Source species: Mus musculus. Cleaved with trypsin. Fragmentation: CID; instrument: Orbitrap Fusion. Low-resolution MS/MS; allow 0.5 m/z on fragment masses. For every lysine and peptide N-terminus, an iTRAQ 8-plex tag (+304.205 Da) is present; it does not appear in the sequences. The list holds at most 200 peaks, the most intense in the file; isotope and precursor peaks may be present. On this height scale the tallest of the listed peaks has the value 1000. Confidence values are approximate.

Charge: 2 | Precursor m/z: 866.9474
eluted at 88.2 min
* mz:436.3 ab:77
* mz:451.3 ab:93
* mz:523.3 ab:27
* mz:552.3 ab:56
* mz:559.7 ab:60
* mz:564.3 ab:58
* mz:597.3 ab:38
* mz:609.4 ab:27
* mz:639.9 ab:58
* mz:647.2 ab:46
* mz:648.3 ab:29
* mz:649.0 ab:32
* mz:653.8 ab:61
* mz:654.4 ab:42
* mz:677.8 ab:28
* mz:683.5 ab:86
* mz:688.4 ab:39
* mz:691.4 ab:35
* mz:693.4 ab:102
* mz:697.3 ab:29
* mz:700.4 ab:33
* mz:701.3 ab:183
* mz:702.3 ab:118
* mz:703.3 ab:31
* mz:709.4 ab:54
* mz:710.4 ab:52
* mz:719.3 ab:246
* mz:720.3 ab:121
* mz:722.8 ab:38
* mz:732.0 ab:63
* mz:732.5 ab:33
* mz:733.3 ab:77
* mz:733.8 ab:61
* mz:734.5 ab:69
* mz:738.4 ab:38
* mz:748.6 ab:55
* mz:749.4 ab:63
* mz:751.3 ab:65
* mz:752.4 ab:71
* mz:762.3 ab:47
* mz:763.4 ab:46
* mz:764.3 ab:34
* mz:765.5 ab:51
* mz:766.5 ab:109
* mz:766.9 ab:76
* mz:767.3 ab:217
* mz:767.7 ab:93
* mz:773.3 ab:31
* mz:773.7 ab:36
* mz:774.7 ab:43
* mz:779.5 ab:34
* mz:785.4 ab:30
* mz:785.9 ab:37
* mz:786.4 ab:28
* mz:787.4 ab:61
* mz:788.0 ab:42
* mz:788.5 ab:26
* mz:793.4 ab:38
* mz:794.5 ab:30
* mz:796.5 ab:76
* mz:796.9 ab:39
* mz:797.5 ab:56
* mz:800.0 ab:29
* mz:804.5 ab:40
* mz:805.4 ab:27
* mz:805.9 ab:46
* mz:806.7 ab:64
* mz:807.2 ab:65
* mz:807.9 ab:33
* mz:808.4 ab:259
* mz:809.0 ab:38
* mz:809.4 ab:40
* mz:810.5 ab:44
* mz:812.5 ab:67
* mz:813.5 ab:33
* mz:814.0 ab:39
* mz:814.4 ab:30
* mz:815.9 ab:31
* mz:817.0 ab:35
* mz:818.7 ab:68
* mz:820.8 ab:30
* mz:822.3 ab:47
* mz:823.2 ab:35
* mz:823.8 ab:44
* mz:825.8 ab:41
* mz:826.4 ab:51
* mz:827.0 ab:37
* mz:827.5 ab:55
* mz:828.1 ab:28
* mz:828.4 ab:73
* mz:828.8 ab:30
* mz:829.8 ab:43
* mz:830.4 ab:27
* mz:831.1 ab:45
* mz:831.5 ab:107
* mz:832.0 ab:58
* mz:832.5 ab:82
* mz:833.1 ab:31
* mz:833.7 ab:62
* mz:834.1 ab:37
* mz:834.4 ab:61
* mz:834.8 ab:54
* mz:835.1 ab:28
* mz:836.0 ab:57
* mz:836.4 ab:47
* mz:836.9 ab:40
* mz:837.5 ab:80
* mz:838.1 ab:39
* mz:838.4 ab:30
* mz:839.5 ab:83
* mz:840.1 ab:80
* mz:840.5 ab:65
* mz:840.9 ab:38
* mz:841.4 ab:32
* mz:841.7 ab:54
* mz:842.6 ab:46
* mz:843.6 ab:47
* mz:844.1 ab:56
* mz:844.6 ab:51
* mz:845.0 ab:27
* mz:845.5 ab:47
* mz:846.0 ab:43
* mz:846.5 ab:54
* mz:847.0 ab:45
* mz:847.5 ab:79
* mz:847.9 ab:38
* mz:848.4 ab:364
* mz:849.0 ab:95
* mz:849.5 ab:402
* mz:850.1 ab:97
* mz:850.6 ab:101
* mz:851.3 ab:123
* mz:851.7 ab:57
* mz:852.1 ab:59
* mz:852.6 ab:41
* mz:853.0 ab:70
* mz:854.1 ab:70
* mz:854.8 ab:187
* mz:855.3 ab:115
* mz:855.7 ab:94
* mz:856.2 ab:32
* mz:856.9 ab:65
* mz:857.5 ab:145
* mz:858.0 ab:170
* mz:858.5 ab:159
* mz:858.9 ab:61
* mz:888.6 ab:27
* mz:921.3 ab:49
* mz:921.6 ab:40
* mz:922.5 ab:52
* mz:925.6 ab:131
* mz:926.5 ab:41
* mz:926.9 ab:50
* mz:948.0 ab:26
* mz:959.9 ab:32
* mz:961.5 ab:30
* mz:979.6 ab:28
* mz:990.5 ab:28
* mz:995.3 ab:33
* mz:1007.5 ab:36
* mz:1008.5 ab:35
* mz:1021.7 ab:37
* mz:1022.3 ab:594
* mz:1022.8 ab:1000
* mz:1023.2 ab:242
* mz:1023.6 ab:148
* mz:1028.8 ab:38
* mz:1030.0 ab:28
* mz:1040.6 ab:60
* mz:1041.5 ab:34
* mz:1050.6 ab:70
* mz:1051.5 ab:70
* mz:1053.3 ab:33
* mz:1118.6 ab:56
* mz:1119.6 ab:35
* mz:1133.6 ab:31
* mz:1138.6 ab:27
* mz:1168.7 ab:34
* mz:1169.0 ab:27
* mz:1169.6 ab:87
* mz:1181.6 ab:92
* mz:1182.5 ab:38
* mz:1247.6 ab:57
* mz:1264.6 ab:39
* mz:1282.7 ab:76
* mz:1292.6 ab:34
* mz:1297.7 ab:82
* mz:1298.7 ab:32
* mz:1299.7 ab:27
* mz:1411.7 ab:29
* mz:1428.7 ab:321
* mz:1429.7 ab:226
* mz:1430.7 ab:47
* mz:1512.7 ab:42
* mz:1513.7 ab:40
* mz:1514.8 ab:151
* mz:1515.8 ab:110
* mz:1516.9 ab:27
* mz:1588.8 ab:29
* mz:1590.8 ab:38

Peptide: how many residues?
Its length is 9 residues.

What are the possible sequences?
MQEDIEMTK (confidence 99%)

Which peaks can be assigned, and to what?
b1 = 436.3, y1 = 451.3, y2 = 552.3, b2 = 564.3, y3 = 683.5, b3 = 693.4, b4 = 808.4, y4 = 812.5, y4+i = 813.5, parent-H2O^2 = 858.0, y5 = 925.6, y5+i = 926.5, y6 = 1040.6, y6+i = 1041.5, y7 = 1169.6, b7 = 1181.6, b7+i = 1182.5, b8 = 1282.7, y8 = 1297.7, y8+i = 1298.7